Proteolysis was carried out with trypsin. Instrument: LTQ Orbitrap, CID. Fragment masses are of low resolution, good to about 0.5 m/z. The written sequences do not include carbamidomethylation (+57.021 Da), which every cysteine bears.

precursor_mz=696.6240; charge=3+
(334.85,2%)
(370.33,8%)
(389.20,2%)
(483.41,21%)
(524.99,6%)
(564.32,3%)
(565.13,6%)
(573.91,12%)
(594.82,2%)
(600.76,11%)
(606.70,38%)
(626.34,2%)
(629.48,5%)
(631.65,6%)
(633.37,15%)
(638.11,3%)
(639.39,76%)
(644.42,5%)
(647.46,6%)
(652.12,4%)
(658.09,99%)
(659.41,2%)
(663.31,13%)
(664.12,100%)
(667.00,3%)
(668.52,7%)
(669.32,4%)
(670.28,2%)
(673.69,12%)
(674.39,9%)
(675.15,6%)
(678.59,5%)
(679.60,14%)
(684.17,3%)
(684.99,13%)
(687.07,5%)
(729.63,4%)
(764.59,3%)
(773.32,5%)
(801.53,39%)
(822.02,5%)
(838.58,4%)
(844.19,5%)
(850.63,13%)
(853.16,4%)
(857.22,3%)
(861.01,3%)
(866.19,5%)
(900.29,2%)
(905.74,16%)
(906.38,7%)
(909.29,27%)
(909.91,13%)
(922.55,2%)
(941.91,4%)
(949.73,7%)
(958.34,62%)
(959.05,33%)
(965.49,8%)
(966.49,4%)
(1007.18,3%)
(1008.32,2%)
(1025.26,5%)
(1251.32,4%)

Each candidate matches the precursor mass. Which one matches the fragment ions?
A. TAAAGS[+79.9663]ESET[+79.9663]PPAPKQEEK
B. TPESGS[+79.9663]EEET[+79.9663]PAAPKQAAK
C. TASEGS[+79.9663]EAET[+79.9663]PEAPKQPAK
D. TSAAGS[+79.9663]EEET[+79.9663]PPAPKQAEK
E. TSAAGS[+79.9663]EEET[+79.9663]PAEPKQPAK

It is C, TASEGS[+79.9663]EAET[+79.9663]PEAPKQPAK. Tally of matched b and y ions: 5 for A, 2 for B, 13 for C, 8 for D and 9 for E.

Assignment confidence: high
Marked peaks:
y7++: 370.33
b4: 389.20
y9++: 483.41
y10-H3PO4++: 524.99
y10++: 573.91
y17-H3PO4+++: 606.70
b12-H3PO4++: 626.34
y17-H2O+++: 633.37
y17+++: 639.39
y18+++: 663.31
parent-H3PO4+++: 664.12
y6: 668.52
y6 M+1: 669.32
y12++: 673.69
y15-H3PO4++: 801.53
y14++: 822.02
b16-H3PO4++: 838.58
y15++: 850.63
y17-H3PO4++: 909.29
b18-H3PO4++: 922.55
y17++: 958.34
y9: 965.49
y9 M+1: 966.49
b10-H3PO4: 1025.26